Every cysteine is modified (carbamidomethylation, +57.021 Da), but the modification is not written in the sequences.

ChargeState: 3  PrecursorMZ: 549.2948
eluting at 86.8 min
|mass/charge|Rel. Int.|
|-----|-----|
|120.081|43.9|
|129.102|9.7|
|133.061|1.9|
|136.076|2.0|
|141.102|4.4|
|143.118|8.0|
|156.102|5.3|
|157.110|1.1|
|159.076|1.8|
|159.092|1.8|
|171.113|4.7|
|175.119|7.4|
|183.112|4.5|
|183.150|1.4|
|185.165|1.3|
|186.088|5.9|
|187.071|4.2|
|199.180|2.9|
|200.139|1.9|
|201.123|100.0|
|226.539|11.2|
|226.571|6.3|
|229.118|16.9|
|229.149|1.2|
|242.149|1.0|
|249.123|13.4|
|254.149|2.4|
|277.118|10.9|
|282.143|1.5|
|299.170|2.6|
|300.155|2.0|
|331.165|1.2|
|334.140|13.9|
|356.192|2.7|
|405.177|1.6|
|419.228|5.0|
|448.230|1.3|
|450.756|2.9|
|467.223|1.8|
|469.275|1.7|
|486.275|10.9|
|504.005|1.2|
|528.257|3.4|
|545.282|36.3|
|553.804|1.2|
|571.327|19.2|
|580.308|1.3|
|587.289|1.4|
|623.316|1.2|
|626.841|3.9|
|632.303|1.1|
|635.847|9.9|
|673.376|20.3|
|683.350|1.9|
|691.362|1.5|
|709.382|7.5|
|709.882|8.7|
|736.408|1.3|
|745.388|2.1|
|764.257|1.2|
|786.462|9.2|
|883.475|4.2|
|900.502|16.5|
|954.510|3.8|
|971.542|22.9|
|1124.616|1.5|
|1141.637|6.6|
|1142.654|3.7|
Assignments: y1 (175.12), y3 (448.23), y4 (545.28), y5 (673.38), y6 (786.46), y7 (900.50), y7²⁺ (450.76), y8 (971.54), y8²⁺ (486.28), y10 (1141.64), y10²⁺ (571.33), y11²⁺ (635.85), y12²⁺ (709.38), b2 (229.12), y1-H2O (157.11), y4-NH3 (528.26), y7-NH3 (883.48), y8-NH3 (954.51), y10-NH3 (1124.62), y11-H2O²⁺ (626.84), a2 (201.12), internal GI-CO (143.12), internal EG-CO (159.08), internal GI (171.11), internal AN (186.09), internal EG (187.07), internal GIA (242.15), internal FE-CO (249.12), internal FE (277.12), internal EGI-H2O (282.14), internal IAN (299.17), internal EGI (300.16), internal FEG (334.14), internal GIAN (356.19), immonium F (120.08), immonium W (159.09), y12²⁺ 13C (709.88)
Call: DIFEGIANIKPSWR
Match confidence: very strong
Competing matches: none close
Elemental formula: C76H116N20O21
Precursor mass error: +0.1 ppm
Intensity explained: 83%
Protein match: Glucose-1-phosphate thymidylyltransferase (CBS1_06870, A0ABX5QT57)
Taxon: Fervidobacterium changbaicum
Measured neutral mass: 1644.863 Da
Order taken from the database: D1-I2, G5-I6, S12-W13

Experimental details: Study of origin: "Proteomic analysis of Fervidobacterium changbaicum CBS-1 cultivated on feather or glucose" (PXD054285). The sample comes from Fervidobacterium changbaicum. Recorded for this sample: strain: CBS-1; genome: CP026721. Protein digestion was performed with trypsin. The mass spectrometer used for acquisition was Orbitrap Exploris 480.